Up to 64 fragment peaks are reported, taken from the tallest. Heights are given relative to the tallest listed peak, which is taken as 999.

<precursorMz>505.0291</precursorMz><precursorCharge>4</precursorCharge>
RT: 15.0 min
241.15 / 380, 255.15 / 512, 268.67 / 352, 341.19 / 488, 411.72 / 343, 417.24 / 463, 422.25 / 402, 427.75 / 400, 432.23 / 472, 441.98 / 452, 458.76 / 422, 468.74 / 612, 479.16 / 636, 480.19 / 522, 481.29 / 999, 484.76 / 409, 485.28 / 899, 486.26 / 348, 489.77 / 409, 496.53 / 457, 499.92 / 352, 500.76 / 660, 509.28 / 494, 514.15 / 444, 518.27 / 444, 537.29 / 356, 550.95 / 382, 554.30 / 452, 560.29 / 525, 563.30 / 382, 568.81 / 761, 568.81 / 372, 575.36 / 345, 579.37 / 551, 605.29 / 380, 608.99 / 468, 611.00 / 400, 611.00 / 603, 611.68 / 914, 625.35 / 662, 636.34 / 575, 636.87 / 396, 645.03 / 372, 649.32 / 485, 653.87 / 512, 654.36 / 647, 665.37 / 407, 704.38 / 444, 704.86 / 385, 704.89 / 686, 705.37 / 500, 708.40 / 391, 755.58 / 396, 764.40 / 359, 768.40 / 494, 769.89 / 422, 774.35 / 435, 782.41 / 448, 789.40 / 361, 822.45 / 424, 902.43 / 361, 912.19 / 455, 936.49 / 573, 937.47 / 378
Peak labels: a5 at 481.29; y9++ at 568.81; y10++ at 625.35; precursor-NH3++++ at 500.76; y7++ at 468.74; y7 at 936.49; y4 at 579.37; y9-NH3++ at 560.29; b5++ at 255.15; y11++ at 653.87; b5 at 509.28; b8 at 768.40; b9-H2O++ at 432.23; y10+++ at 417.24; y12++ at 704.38; y6 at 822.45; b10++ at 484.76; int. VKGH at 422.25; y16+++ at 611.00; y5 at 708.40; b15-NH3++ at 789.40; y6++ at 411.72
Match: SVKGHTTGLSLNNERLYK [99%]
Modifications: none
Elemental formula: C87H145N27O28
Precursor error: +6.0 ppm
Backbone bonds with an ion: 11 of 17
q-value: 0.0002
Species: Mus musculus
Measured neutral mass: 2016.087 Da
Stretches of unproven order: S1-V2, K3-H5, R15-K18

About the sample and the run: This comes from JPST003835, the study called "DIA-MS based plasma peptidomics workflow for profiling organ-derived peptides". This one is from Mus musculus. Recorded for this sample: material: liver; extract: endogenous peptide extract. Protease: none. The instrument was timsTOF HT.